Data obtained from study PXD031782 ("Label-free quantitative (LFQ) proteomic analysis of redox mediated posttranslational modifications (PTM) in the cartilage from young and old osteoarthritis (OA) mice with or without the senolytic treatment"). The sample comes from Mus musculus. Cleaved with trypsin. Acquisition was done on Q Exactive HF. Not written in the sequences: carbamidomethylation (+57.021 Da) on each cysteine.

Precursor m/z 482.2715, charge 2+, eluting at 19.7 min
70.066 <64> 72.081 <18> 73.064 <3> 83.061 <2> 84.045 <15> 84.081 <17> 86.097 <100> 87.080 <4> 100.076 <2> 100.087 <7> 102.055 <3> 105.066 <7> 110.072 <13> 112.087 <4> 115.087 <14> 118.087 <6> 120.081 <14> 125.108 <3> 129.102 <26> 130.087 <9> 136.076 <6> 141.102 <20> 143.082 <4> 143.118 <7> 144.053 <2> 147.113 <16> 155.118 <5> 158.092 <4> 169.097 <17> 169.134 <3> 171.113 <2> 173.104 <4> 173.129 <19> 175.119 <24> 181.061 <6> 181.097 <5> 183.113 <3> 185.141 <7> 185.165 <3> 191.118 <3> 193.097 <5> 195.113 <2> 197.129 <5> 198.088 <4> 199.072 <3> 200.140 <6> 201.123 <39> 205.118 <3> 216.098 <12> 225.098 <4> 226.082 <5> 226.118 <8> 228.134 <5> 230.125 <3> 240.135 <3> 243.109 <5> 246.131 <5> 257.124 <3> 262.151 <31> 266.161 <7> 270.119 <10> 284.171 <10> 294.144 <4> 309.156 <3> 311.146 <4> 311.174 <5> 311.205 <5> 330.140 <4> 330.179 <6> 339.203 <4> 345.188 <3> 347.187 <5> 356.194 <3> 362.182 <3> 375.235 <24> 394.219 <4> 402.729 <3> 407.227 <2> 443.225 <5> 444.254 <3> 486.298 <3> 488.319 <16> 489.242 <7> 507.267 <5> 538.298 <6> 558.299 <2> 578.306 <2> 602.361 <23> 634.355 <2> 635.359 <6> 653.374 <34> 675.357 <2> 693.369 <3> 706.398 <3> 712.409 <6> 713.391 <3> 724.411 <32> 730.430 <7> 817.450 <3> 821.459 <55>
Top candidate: [+43.0058]-VPAGLAQHK
Match confidence: 0.90
Mods: carbamylation on the N-terminus
Formula: C42H70N14O12
Precursor mass error: -1.4 ppm
Explained intensity: 47%
Bonds covered: 5 of 8
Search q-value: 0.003
Measured neutral mass: 962.528 Da
Residues whose order the peaks leave open: G4-Q7
Assignments: 70.066: Imm-P, 72.081: Imm-V, 84.045: Imm-Q-NH3, 84.081: Imm-K-NH3, 86.097: Imm-L/I, 110.072: Imm-H, 115.087: a1, 129.102: y1-H2O, 130.087: y1-NH3, 143.082: b1, 147.113: y1, 226.118: int. PAG, 240.135: b2, 266.161: y2-H2O, 284.171: y2, 311.174: b3, 339.203: int. PAGL, 394.219: y3-H2O, 538.298: int. PAGLAQ, 653.374: y6, 724.411: y7, 821.459: y8